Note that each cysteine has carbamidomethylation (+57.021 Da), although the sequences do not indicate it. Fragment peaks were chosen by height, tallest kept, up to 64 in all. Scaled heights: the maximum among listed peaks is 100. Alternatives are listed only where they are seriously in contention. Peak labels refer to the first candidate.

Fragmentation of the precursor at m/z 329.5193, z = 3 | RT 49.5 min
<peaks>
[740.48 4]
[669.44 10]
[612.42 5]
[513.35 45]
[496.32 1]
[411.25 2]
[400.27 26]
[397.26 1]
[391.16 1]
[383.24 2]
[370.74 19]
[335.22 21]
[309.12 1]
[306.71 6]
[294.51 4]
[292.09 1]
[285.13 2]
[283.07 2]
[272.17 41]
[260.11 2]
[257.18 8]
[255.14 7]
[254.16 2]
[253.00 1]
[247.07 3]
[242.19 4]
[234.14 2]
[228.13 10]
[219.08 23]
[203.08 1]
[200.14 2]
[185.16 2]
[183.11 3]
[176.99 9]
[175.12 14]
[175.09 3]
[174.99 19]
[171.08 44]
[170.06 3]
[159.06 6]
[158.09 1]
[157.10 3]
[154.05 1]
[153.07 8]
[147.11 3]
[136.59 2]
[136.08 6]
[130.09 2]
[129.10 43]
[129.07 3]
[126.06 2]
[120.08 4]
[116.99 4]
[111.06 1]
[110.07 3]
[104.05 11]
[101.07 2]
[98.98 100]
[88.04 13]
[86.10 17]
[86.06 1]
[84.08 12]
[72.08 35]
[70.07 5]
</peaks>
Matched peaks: 70.07 = imm(P), 72.08 = imm(V), 84.08 = imm(K-NH3), 86.10 = imm(L/I), 88.04 = a1, 101.07 = internal AG-CO, 104.05 = imm(M), 129.07 = internal AG, 129.10 = internal GV-CO, 136.59 = y2 2+, 157.10 = internal GV, 158.09 = y1-NH3, 175.09 = internal MA-CO, 175.12 = y1, 203.08 = internal MA, 219.08 = a2, 228.13 = internal AGV, 242.19 = internal LK, 247.07 = b2, 254.16 = y2-H2O, 255.14 = y2-NH3, 257.18 = y4 2+, 260.11 = internal MAG, 272.17 = y2, 306.71 = y5 2+, 335.22 = y6 2+, 370.74 = y7 2+, 383.24 = y3-NH3, 400.27 = y3, 496.32 = y4-NH3, 513.35 = y4, 612.42 = y5, 669.44 = y6, 740.48 = y7
Interpretation: DMAGVLKPR
Conf.: 99%
Modified residues: none
Error: -1.8 ppm
Matched intensity: 62%
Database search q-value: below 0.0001
Protein match: pyruvate carboxylase (MEDL_25754, A0A8S3RTJ0)

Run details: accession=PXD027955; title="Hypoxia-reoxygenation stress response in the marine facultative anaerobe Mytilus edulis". Sample origin: Mytilus edulis. Recorded for this sample: material: digestive gland mitochondria; extract: phosphoprotein enrichment; treatment: hypoxia-reoxygenation (10 min anoxia, 15 min reoxygenation). Enzyme: trypsin. Data acquired on Q Exactive.